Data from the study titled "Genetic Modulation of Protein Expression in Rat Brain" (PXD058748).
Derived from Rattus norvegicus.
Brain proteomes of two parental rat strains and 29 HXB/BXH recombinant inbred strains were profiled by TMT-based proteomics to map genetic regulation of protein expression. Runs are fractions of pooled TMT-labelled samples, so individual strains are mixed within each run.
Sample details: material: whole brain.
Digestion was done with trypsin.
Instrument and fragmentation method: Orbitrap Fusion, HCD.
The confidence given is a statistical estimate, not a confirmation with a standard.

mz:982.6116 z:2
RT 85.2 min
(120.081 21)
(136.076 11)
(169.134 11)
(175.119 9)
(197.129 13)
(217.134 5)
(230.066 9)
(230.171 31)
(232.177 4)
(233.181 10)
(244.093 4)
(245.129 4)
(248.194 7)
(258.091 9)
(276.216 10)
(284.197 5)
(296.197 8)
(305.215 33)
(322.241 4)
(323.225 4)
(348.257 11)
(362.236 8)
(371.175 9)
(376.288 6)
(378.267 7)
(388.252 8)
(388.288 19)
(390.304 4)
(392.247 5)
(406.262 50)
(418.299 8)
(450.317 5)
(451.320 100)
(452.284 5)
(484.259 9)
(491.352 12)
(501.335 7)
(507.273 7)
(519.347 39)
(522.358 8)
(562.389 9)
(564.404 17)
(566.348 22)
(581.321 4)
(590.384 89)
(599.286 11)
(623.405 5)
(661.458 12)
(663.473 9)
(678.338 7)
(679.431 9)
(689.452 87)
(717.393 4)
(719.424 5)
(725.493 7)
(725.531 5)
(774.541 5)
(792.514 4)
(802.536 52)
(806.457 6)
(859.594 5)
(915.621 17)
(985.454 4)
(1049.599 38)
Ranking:
1) [+304.2071]-TIAVLLPC[+57.0215]LLDK[+304.2071] - 0.99
Modifications: a TMTpro tag on the N-terminus, carbamidomethylation on C8 and a TMTpro tag on K12
Matched intensity: 65%
Bonds covered: 10 of 11
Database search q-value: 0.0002
Protein match: Ecm29 proteasome adaptor and scaffold (Ecpas, A0A8I6A123)
Species: Rattus norvegicus
Observed mass: 1963.209 Da
Order taken from the database: P7-C8
Peak assignments:
(120.081 21) = ?
(136.076 11) = ?
(169.134 11) = ?
(175.119 9) = ?
(197.129 13) = ?
(217.134 5) = ?
(230.066 9) = ?
(230.171 31) = ?
(232.177 4) = ?
(233.181 10) = ?
(244.093 4) = ?
(245.129 4) = ?
(248.194 7) = ?
(258.091 9) = int(PC[+57.0215])
(276.216 10) = ?
(284.197 5) = int(IAV)
(296.197 8) = ?
(305.215 33) = whole tag
(322.241 4) = ?
(323.225 4) = ?
(348.257 11) = ?
(362.236 8) = ?
(371.175 9) = int(LPC[+57.0215])
(376.288 6) = ?
(378.267 7) = a1
(388.252 8) = ?
(388.288 19) = ?
(390.304 4) = ?
(392.247 5) = ?
(406.262 50) = b1
(418.299 8) = ?
(450.317 5) = ?
(451.320 100) = y1
(452.284 5) = ?
(484.259 9) = int(LLPC[+57.0215])
(491.352 12) = a2
(501.335 7) = b2-H2O
(507.273 7) = ?
(519.347 39) = b2
(522.358 8) = ?
(562.389 9) = a3
(564.404 17) = ?
(566.348 22) = y2
(581.321 4) = ?
(590.384 89) = b3
(599.286 11) = int(PC[+57.0215]LLD)
(623.405 5) = ?
(661.458 12) = a4
(663.473 9) = ?
(678.338 7) = ?
(679.431 9) = y3
(689.452 87) = b4
(717.393 4) = ?
(719.424 5) = ?
(725.493 7) = ?
(725.531 5) = ?
(774.541 5) = a5
(792.514 4) = y4
(802.536 52) = b5
(806.457 6) = ?
(859.594 5) = ?
(915.621 17) = b6
(985.454 4) = ?
(1049.599 38) = y6